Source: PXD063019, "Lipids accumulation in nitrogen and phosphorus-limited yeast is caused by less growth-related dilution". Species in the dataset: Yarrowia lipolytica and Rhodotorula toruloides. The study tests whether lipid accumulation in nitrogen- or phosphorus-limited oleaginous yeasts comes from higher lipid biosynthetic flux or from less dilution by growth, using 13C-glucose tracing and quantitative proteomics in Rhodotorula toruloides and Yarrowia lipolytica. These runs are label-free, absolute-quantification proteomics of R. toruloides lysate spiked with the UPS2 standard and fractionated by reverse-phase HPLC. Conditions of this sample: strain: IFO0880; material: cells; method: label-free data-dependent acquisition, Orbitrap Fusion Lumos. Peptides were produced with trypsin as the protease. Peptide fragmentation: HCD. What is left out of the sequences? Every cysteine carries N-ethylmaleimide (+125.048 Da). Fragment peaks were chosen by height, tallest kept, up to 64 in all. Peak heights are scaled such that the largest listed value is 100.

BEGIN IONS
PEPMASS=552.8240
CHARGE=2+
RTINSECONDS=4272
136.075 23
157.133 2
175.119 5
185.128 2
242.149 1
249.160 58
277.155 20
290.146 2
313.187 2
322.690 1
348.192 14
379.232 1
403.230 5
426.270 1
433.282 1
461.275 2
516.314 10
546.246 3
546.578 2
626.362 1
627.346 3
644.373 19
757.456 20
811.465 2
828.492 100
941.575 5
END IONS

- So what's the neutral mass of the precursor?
  The calculation (m/z − 1.00728) × 2 returns 1103.633 Da.

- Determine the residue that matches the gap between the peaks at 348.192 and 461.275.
  Gap: 113.083 | Match: leucine or isoleucine (L/I) | Residue mass: 113.084

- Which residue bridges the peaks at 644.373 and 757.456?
  A difference of 113.083 is observed; it matches leucine or isoleucine (L/I), residue mass 113.084.

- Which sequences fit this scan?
  1. YIALQILDR: 99%

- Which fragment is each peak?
  828.492,y7
249.160,a2
136.075,imm. Y
757.456,y6
277.155,b2
644.373,y5
348.192,b3
516.314,y4
175.119,y1
941.575,y8
403.230,y3
627.346,y5-NH3
290.146,y2
185.128,internal IA
157.133,internal IA-CO
811.465,y7-NH3
313.187,internal ALQ
461.275,b4
626.362,y5-H2O
433.282,a4
242.149,internal LQ
322.690,y5²⁺
426.270,internal IALQ
379.232,y6²⁺

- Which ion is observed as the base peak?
  It is y7 at m/z 828.492: the last 7 residues (ALQILDR), charge 1+.

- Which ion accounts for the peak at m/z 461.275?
  The signal at m/z 461.275 is annotated b4: the first 4 residues (YIAL), charge 1+.

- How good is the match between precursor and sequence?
  The calculated m/z is 552.8242, so the error is -0.4 ppm.